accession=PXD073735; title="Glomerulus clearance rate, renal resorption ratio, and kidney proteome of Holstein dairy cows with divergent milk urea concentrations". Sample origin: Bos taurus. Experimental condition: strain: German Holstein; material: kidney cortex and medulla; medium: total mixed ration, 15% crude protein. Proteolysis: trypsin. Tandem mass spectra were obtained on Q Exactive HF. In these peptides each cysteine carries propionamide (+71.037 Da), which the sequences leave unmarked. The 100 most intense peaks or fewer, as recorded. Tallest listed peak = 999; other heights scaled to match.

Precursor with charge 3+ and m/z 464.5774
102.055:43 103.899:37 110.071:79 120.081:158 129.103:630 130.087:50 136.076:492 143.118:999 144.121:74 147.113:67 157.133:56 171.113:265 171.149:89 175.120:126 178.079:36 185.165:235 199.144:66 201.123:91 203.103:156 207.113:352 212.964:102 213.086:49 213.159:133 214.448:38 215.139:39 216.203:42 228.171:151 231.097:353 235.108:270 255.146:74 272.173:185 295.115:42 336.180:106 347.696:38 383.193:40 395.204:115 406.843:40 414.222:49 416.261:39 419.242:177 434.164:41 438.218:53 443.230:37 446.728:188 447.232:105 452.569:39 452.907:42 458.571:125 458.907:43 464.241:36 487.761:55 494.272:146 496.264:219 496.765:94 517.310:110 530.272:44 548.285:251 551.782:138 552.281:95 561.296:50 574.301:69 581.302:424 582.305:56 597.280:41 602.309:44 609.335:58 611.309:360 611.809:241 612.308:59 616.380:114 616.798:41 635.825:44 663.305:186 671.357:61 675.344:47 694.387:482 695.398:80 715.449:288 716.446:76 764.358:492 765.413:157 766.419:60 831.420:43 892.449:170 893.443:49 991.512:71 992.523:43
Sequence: GLTEVKTDEFPR [99%]
Modifications: none
Formula: C61H98N16O21
Calculated mass: 1390.7092 Da
Explained intensity: 49%
Bonds covered: 9 of 11
Protein: Acetyl-CoA acetyltransferase 2 (ACAT2, Q17QI3)
Residues: 212-223
Taxon: Bos taurus
Order not shown by the fragments: G1-L2, T3-E4
Peak annotations:
- 102.055: E immonium
- 120.081: F immonium
- 143.118: a2
- 144.121: a2 iso1
- 171.113: b2
- 175.120: y1
- 203.103: internal TE-CO
- 213.086: internal TE-H2O
- 215.139: internal LT
- 228.171: internal VK
- 231.097: internal TE
- 255.146: y2-NH3
- 272.173: y2
- 383.193: b4-H2O
- 419.242: y3
- 438.218: y7-NH3²⁺
- 446.728: y7²⁺
- 447.232: y7²⁺ iso1
- 458.571: precursor-H2O³⁺
- 458.907: precursor-H2O³⁺ iso1
- 496.264: y8²⁺
- 496.765: y8²⁺ iso1
- 530.272: y4-H2O
- 548.285: y4
- 551.782: b10-H2O²⁺
- 552.281: b10-H2O²⁺ iso1
- 602.309: y10-H2O²⁺
- 611.309: y10²⁺
- 611.809: y10²⁺ iso1
- 612.308: y10²⁺ iso2
- 663.305: y5
- 764.358: y6
- 892.449: y7
- 991.512: y8
- 992.523: y8 iso1
Likely interfering peptide: YALSVGYR (2+, m/z 464.75): b2 235.108, y3 395.204, y4 494.272, y5 581.302, y6 694.387